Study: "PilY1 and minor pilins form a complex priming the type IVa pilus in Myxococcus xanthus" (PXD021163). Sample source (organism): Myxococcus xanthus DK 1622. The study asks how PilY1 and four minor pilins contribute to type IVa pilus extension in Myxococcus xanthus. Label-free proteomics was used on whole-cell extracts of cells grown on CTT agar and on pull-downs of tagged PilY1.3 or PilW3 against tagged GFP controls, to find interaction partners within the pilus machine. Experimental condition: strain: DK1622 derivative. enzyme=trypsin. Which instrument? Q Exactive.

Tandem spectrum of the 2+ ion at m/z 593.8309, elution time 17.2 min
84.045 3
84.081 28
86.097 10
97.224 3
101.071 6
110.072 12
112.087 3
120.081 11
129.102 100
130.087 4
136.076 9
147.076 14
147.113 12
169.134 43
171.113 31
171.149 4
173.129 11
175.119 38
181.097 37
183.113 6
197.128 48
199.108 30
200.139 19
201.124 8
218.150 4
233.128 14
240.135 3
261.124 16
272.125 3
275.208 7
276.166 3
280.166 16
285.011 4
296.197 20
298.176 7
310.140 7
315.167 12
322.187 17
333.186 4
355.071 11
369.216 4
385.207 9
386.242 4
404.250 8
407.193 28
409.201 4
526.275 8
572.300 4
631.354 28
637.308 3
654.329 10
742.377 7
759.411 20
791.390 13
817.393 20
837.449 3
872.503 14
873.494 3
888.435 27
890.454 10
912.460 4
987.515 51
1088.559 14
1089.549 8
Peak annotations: 175.119 (y1), 333.186 (y3), 631.354 (y6), 759.411 (y7), 872.503 (y8), 987.515 (y9), 200.139 (b2), 315.167 (b3), 742.377 (y7-NH3), 183.113 (b2-NH3), 837.449 (b8-NH3), 84.045 (Q-NH3 immonium), 84.081 (K-NH3 immonium), 86.097 (L/I immonium), 101.071 (Q immonium), 112.087 (R-NH3 immonium)
Candidate peptides:
#1 AKDLQGQLSAR: 99%
Molecular formula: C49H87N17O17
Theoretical neutral mass: 1185.6466 Da
Matched intensity: 27%
Bonds covered: 6 of 10
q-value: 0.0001
Precursor neutral mass: 1185.647 Da